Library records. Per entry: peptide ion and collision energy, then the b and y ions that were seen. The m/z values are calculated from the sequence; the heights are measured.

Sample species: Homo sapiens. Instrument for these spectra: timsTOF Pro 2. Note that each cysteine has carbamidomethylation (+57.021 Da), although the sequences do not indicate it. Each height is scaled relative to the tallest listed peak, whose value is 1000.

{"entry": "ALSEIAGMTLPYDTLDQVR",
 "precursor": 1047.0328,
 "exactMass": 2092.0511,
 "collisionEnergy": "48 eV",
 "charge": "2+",
 "ms2": [[401.203,55,"b4"],[402.246,235,"y3"],[514.287,290,"b5"],[517.273,415,"y4"],[585.324,335,"b6"],[642.346,455,"b7"],[731.405,55,"y6"],[773.386,330,"b8"],[846.432,350,"y7"],[874.434,400,"b9"],[987.518,395,"b10"],[1106.548,1000,"y9"],[1219.632,345,"y10"],[1320.679,240,"y11"],[1362.661,70,"b13"],[1451.720,115,"y12"],[1508.741,205,"y13"],[1579.778,95,"y14"]]}

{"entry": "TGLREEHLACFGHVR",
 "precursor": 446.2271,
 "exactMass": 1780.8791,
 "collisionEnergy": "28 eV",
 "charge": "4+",
 "ms2": [[274.187,569,"y2"],[411.246,340,"y3"],[412.206,826,"b7^2+"],[423.706,625,"y7^2+"],[428.262,472,"b4"],[468.268,562,"y4"],[468.749,625,"b8^2+"],[480.248,604,"y8^2+"],[504.267,562,"b9^2+"],[548.777,576,"y9^2+"],[557.304,507,"b5"],[615.336,451,"y5"],[686.327,486,"b12^2+"],[686.347,590,"b6"],[775.367,1000,"y6"],[823.406,451,"b7"],[846.404,472,"y7"],[959.488,340,"y8"],[1007.527,424,"b9"]]}

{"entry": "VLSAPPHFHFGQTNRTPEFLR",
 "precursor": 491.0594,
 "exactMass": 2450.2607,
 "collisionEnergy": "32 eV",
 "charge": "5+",
 "ms2": [[381.711,623,"y6^2+"],[435.271,384,"y3"],[516.783,478,"y8^2+"],[564.314,277,"y4"],[567.307,956,"y9^2+"],[659.838,440,"b12^2+"],[659.847,572,"y11^2+"],[661.367,151,"y5"],[733.381,1000,"y12^2+"],[762.414,478,"y6"],[801.910,522,"y13^2+"],[875.445,465,"y14^2+"],[943.974,541,"y15^2+"],[944.484,478,"b17^2+"],[992.500,371,"y16^2+"],[1133.606,340,"y9"]]}

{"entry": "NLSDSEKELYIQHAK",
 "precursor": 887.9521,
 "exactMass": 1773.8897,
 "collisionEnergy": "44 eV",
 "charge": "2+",
 "ms2": [[228.134,636,"b2"],[355.209,851,"y3"],[430.193,645,"b4"],[483.267,280,"y4"],[517.225,607,"b5"],[596.352,897,"y5"],[646.268,701,"b6"],[759.415,710,"y6"],[774.363,916,"b7"],[872.499,645,"y7"],[903.405,561,"b8"],[1001.541,234,"y8"],[1016.490,196,"b9"],[1129.636,430,"y9"],[1179.553,448,"b10"],[1258.679,187,"y10"],[1292.637,1000,"b11"],[1345.711,262,"y11"],[1420.695,336,"b12"],[1547.770,327,"y13"],[1557.754,243,"b13"]]}

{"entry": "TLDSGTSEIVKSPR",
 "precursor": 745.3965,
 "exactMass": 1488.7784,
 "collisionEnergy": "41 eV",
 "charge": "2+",
 "ms2": [[330.166,352,"b3"],[359.204,571,"y3"],[487.299,428,"y4"],[586.367,428,"y5"],[699.451,736,"y6"],[791.342,1000,"b8"],[828.494,648,"y7"],[904.426,539,"b9"],[915.526,439,"y8"],[1003.494,725,"b10"],[1073.595,505,"y10"],[1131.589,121,"b11"],[1160.627,99,"y11"],[1218.621,736,"b12"],[1275.654,99,"y12"]]}

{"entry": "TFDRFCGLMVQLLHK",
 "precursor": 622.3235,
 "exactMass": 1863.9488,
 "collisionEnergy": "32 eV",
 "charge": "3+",
 "ms2": [[284.172,289,"y2"],[397.256,363,"y3"],[434.757,456,"y7^2+"],[442.690,515,"b7^2+"],[499.232,338,"b8^2+"],[510.340,201,"y4"],[564.752,436,"b9^2+"],[614.286,387,"b10^2+"],[638.398,441,"y5"],[734.857,216,"b12^2+"],[737.467,1000,"y6"],[808.924,294,"y13^2+"],[827.350,270,"b6"],[868.507,108,"y7"],[882.458,377,"y14^2+"],[884.372,402,"b7"],[981.591,186,"y8"],[997.456,358,"b8"],[1038.613,368,"y9"],[1128.496,427,"b9"],[1198.644,127,"y10"],[1227.565,309,"b10"],[1355.624,127,"b11"]]}

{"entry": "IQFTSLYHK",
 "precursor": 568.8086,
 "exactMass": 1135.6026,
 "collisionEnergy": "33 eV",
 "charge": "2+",
 "ms2": [[242.150,1000,"b2"],[284.172,406,"y2"],[389.218,162,"b3"],[447.235,762,"y3"],[490.266,459,"b4"],[560.319,308,"y4"],[577.298,124,"b5"],[647.351,346,"y5"],[748.399,919,"y6"],[853.445,319,"b7"],[895.467,794,"y7"],[990.504,297,"b8"],[1023.526,103,"y8"]]}

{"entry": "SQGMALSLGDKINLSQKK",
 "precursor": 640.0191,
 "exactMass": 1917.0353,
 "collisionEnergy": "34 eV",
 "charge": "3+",
 "ms2": [[273.119,171,"b3"],[404.160,162,"b4"],[415.758,282,"y7^2+"],[475.197,153,"b5"],[479.806,210,"y8^2+"],[490.298,252,"y4"],[565.830,309,"y10^2+"],[603.382,261,"y5"],[622.372,420,"y11^2+"],[665.888,562,"y12^2+"],[717.425,420,"y6"],[722.430,378,"y13^2+"],[757.949,249,"y14^2+"],[823.469,324,"y15^2+"],[830.509,252,"y7"],[851.980,1000,"y16^2+"],[958.604,168,"y8"],[1073.631,273,"y9"],[1130.653,300,"y10"],[1315.667,27,"b13"],[1330.769,105,"y12"]]}

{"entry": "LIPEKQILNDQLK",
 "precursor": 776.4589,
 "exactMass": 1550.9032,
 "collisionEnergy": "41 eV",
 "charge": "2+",
 "ms2": [[260.197,695,"y2"],[388.255,1000,"y3"],[503.282,779,"y4"],[581.366,379,"b5"],[617.325,653,"y5"],[709.424,895,"b6"],[730.409,863,"y6"],[843.493,526,"y7"],[971.552,537,"y8"],[1099.647,716,"y9"],[1164.662,526,"b10"],[1325.742,631,"y11"],[1405.805,558,"b12"]]}

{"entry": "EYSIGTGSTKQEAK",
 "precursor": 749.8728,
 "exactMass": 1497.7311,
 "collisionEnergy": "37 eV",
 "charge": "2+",
 "ms2": [[380.145,828,"b3"],[475.251,253,"y4"],[550.251,919,"b5"],[603.346,621,"y5"],[791.426,506,"y7"],[795.352,816,"b8"],[848.447,1000,"y8"],[949.495,759,"y9"],[1006.516,552,"y10"],[1119.600,609,"y11"],[1152.553,506,"b11"],[1206.632,241,"y12"],[1281.596,103,"b12"],[1352.633,655,"b13"]]}

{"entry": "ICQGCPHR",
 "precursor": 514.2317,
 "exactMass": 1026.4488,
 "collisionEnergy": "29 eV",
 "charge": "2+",
 "ms2": [[274.122,811,"b2"],[402.181,305,"b3"],[409.231,1000,"y3"],[569.261,726,"y4"],[626.283,474,"y5"],[754.341,979,"y6"],[853.344,547,"b7"],[914.372,537,"y7"]]}